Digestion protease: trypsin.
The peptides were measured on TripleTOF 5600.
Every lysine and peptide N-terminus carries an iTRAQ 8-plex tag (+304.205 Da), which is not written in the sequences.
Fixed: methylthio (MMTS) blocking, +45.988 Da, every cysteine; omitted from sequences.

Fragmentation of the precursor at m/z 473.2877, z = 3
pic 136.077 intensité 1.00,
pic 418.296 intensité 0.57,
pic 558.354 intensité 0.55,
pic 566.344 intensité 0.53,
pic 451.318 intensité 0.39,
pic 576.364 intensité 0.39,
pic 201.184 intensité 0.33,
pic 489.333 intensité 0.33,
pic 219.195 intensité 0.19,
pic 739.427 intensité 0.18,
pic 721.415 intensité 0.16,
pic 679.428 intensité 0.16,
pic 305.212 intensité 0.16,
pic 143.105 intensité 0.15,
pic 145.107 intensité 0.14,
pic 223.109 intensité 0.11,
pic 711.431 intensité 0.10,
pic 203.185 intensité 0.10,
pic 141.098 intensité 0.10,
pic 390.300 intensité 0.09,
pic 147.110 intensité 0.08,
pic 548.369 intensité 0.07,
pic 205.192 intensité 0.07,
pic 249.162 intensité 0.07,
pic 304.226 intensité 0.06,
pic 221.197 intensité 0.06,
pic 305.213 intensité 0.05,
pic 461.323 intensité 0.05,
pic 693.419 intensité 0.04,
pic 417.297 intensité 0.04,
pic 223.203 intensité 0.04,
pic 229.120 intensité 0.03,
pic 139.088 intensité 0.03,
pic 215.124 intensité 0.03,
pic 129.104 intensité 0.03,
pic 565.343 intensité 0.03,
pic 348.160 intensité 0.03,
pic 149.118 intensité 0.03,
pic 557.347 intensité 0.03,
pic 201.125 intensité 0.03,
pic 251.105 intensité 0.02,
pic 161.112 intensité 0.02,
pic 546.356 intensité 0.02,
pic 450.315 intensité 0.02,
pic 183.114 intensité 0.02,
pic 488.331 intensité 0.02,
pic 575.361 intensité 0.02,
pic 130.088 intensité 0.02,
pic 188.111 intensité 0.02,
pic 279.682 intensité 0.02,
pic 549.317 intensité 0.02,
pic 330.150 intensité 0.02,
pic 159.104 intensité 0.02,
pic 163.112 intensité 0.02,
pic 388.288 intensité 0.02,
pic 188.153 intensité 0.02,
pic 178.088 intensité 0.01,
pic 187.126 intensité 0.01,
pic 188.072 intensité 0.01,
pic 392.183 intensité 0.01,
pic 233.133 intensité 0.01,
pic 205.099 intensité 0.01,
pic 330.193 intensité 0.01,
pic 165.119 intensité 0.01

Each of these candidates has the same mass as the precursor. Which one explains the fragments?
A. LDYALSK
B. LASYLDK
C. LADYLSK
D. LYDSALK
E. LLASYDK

Candidate B. Number of matched b and y ions: 2 for A, 7 for B, 3 for C, 2 for D and 3 for E.

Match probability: 0.99
Assigned peaks: 136.077 [imm(Y)] | 418.296 [b1] | 558.354 [b3-H2O] | 566.344 [y2] | 451.318 [y1] | 576.364 [b3] | 489.333 [b2] | 739.427 [b4] | 721.415 [b4-H2O] | 679.428 [y3] | 305.212 [whole tag] | 223.109 [internal-SY-CO] | 711.431 [a4] | 390.300 [a1] | 548.369 [a3] | 251.105 [internal-SY] | 549.317 [y2-NH3] | 392.183 [internal-YLD]